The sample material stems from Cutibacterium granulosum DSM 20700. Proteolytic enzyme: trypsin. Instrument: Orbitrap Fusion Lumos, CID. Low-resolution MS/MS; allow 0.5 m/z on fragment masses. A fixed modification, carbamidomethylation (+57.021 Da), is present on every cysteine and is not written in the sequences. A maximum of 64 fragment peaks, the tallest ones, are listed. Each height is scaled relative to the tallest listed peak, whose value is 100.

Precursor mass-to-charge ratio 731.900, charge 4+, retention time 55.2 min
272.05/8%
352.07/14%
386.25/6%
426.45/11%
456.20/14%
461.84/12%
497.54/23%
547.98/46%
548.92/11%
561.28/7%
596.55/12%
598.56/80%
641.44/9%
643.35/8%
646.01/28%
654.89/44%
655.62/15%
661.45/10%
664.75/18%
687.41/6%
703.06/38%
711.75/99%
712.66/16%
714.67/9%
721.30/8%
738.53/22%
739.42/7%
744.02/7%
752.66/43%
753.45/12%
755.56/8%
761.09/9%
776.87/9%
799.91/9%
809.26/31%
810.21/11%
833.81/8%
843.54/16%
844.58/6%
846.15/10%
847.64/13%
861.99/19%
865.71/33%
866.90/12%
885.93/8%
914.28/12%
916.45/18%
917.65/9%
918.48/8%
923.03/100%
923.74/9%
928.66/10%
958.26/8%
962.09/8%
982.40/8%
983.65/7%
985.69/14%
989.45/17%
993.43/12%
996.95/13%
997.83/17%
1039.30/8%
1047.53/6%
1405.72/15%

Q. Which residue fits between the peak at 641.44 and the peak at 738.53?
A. Here the gap is 97.09, a match for proline (P) with its residue mass of 97.05.

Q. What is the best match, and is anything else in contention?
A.
1) AAELYLEQAGKDDVIITTAAIPGKPSPR, very strong

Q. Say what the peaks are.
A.
272.05	y2 or b3
426.45	y8++
456.20	y4
461.84	y9++
497.54	y10++
547.98	y11++ or b5
598.56	y12++
641.44	y6
643.35	b6-H2O
654.89	y13++
661.45	b6
703.06	b13++
711.75	y14++
721.30	y7-NH3
738.53	y7
739.42	y7 13C
752.66	b14++
755.56	y22+++
761.09	y15++
799.91	b15-H2O++
809.26	b15++
847.64	y24+++
865.71	b16++
916.45	b17++
989.45	b9
993.43	y10

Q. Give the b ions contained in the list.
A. b6, b9, b13, b14, b15, b16 and b17.

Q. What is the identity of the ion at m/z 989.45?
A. The m/z 989.45 peak is b9, meaning the first 9 residues (AAELYLEQA), charge 1+.